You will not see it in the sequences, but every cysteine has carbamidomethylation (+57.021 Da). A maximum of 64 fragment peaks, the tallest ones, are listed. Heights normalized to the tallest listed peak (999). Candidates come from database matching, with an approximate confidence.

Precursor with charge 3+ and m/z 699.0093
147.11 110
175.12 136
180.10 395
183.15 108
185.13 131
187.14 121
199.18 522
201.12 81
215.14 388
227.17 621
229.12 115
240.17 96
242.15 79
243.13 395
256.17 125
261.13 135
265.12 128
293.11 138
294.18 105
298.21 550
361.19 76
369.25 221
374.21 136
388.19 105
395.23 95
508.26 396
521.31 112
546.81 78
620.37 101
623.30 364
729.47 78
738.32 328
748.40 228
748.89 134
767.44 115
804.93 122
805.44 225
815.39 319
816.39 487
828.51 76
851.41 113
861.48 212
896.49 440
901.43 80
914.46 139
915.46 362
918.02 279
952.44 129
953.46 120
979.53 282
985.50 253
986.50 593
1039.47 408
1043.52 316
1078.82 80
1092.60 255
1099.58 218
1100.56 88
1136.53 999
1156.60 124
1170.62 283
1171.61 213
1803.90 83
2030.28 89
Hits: {"EYIASQGPIPSTIDDFWR": "99%"}
Mass error: +0.1 ppm | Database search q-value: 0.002
Fragment assignments: 1136.53 (y9), 1039.47 (y8), 508.26 (y3), 623.30 (y4), 738.32 (y5), 293.11 (b2), 175.12 (y1), 952.44 (y7), 265.12 (a2), 851.41 (y6), 388.19 (b3-H2O)
Further peaks fit a co-eluting peptide: LLAIAVGTDFTFK/2 at m/z 698.40, with 147.11 (y1), 227.17 (b2), 294.18 (y2), 298.21 (b3), 395.23 (y3), 815.39 (y7), 914.46 (y8), 985.50 (y9)

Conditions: The material is from Mytilus edulis. Experimental condition: material: digestive gland mitochondria; extract: phosphoprotein enrichment; treatment: hypoxia-reoxygenation (10 min anoxia, 15 min reoxygenation). The peptides come from proteins digested with trypsin. Instrument for these spectra: Q Exactive.